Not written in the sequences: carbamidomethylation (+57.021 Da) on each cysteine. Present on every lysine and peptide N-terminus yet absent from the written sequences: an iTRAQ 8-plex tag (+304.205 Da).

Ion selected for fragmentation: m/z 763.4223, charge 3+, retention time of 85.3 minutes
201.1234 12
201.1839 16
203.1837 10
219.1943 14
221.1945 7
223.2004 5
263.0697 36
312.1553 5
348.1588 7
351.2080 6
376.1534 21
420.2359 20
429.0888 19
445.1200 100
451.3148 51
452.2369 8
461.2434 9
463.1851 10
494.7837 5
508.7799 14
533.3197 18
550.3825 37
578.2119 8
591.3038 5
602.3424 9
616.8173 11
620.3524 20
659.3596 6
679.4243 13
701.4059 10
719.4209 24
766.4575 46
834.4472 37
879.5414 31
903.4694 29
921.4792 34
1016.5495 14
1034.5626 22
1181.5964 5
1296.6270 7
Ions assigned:
451.3148,y1 +K
550.3825,y2 +V
679.4243,y3 +E
766.4575,y4 +S
879.5414,y5 +L
420.2359,b1 +D
533.3197,b2 +L
620.3524,b3 +S
719.4209,b4 +V
834.4472,b5 +D
921.4792,b6 +S
1034.5626,b7 +L
1181.5964,b8 +M[+15.9949]
1296.6270,b9 +D
602.3424,b3-H2O
701.4059,b4-H2O
903.4694,b6-H2O
1016.5495,b7-H2O
201.1234,int. LS
263.0697,int. M[+15.9949]D
348.1588,int. SLM[+15.9949]
376.1534,int. LM[+15.9949]D
463.1851,int. DSLM[+15.9949]
Top hit: DLSVDSLM[+15.9949]DILSEVK [very high, 99%]
Mods: oxidation on M8
Calculated mass: 2287.2442 Da
Mass error: +0.4 ppm
Share of listed intensity explained: 67%
Cleavages seen: 14 of 14
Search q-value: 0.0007
Protein match: Ubiquitin-like modifier activating enzyme 6 (Uba6, A0ABK0LTY5)
Residues: 1041-1055
Measured neutral mass: 2287.245 Da
Order not fixed by the main ion series: none

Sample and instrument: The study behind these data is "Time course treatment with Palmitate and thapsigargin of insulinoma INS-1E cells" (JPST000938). The sample material stems from Rattus rattus. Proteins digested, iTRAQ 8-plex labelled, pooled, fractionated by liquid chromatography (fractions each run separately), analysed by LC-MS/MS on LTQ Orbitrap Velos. Protease: trypsin. MS/MS on LTQ Orbitrap Velos, fragmentation by HCD.